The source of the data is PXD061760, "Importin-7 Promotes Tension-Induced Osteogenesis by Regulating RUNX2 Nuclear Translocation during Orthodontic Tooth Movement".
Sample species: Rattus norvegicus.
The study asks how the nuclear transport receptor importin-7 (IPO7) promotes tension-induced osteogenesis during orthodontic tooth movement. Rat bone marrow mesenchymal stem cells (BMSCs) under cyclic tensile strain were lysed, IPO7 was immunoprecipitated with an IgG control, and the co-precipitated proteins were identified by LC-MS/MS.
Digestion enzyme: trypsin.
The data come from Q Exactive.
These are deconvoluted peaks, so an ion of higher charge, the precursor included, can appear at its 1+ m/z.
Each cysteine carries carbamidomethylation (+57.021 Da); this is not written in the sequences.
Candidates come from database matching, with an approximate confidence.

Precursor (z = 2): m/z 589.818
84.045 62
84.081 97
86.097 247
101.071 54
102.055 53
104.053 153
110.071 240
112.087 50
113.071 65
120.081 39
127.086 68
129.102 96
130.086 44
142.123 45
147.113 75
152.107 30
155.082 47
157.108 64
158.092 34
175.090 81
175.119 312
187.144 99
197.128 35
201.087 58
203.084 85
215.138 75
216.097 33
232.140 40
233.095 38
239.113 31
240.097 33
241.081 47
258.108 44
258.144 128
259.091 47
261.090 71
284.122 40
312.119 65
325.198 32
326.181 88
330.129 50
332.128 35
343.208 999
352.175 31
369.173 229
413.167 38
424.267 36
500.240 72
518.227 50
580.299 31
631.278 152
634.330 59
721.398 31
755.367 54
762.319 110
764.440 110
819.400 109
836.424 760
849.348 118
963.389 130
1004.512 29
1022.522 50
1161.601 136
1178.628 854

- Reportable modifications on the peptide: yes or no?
  Nope.

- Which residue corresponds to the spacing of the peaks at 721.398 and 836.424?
  Observed difference: 115.026. Matching residue: aspartate (D). Residue mass: 115.027.

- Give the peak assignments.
  y1 +R 175.119; y3 +PA 343.208; y7 755.367; y10 +GPL 1022.522; b4 424.267; b7 +PAE 721.398; b8 +D 836.424; b10 +PA 1004.512; y1-H2O 157.108; y1-NH3 158.092; y3-H2O 325.198; y3-NH3 326.181; b8-NH3 819.400; prec 1178.628; int(DPA) 284.122; int(PAED) 413.167; E-H2O immonium 84.045; L/I immonium 86.097; E immonium 102.055; R-NH3 immonium 112.087

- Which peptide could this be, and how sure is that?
  #1 RGPLPAEDPAR	confident, 99%

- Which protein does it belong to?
  Plectin (Plec, P30427), residues 130 to 140.

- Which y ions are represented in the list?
  y1, y3, y7 and y10.

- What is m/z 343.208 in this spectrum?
  The signal at m/z 343.208 is annotated y3: the last 3 residues (PAR), charge 1+.

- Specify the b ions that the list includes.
  b4, b7, b8 and b10.